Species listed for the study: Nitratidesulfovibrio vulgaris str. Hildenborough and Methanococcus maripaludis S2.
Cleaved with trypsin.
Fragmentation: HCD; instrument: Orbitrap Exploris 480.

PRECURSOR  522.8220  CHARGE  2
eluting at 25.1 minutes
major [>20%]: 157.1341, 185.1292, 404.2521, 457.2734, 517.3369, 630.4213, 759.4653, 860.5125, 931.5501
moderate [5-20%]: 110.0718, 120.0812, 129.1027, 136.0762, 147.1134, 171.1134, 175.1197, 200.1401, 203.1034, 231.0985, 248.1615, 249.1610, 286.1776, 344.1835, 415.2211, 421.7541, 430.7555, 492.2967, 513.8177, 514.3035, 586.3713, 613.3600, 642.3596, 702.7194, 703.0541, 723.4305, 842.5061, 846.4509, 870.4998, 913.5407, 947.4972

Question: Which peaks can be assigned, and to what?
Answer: 147.1134 [y(1) +K], 248.1615 [y(2) +T], 404.2521 [y(4) +GV], 517.3369 [y(5) +L], 630.4213 [y(6) +L], 759.4653 [y(7) +E], 860.5125 [y(8) +T], 430.7555 [y(8)^2], 931.5501 [y(9) +A], 185.1292 [b(2) +IA], 286.1776 [b(3) +T], 415.2211 [b(4) +E], 129.1027 [y(1)-H2O], 842.5061 [y(8)-H2O], 421.7541 [y(8)-H2O^2], 913.5407 [y(9)-H2O], 457.2734 [y(9)-H2O^2], 157.1341 [a(2)], 513.8177 [parent-H2O^2], 514.3035 [parent-NH3^2], 171.1134 [internal LG], 203.1034 [internal TE-CO], 231.0985 [internal TE], 344.1835 [internal TEL]

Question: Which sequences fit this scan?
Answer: IATELLGVTK
ID confidence: 0.99
Also possible: none